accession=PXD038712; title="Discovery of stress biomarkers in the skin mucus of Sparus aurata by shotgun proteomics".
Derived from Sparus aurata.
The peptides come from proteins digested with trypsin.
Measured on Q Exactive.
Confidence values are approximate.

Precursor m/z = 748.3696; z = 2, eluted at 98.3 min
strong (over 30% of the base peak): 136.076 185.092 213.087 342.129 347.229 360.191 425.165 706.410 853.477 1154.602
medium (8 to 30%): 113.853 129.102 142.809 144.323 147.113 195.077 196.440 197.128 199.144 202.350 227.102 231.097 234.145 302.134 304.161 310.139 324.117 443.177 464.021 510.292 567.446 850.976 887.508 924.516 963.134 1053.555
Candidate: DPETEAFPVYLSK (99%)
Mods: none | Molecular formula: C69H102N14O23 | Precursor error: +0.3 ppm | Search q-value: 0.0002 | Source protein: N-acetylglucosamine-6-sulfatase (gnsb, A0A671YUG8) | Position in protein: 100-112 | Observed mass: 1494.725 Da | Stretches of unproven order: D1-P2, P8-V9
Matched peaks: y1-H2O at 129.102, imm. Y at 136.076, y1 at 147.113, a2 at 185.092, b2-H2O at 195.077, int. PV at 197.128, b2 at 213.087, int. PE at 227.102, int. ET at 231.097, y2 at 234.145, int. TEA at 302.134, b3-H2O at 324.117, b3 at 342.129, y3 at 347.229, int. PVY at 360.191, b4-H2O at 425.165, b4 at 443.177, y4 at 510.292, y6 at 706.410, y7 at 853.477, y8 at 924.516, y9 at 1053.555, y10 at 1154.602